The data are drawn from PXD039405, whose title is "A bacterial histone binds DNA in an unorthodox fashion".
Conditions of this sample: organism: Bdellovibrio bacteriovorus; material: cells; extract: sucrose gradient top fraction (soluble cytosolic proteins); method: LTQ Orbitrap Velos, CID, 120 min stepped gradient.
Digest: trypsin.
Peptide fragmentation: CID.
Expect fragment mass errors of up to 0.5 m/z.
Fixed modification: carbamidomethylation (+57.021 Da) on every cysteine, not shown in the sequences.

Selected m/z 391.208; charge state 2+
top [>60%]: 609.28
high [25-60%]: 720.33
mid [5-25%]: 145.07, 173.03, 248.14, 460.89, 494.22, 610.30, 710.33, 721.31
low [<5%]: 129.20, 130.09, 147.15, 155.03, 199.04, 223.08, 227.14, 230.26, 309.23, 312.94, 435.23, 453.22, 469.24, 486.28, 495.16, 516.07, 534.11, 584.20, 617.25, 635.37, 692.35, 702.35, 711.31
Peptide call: ATDFVTK
Posterior probability: 99%
Chemical formula: C35H56N8O12; Monoisotopic mass: 780.4018 Da; Bonds covered: 5 of 6
Assignments: 145.07 a2, 147.15 y1, 155.03 b2-H2O, 173.03 b2, 248.14 y2, 494.22 y4, 495.16 y4 isotope, 534.11 b5, 609.28 y5, 610.30 y5 isotope, 617.25 b6-H2O, 635.37 b6, 710.33 y6, 711.31 y6 isotope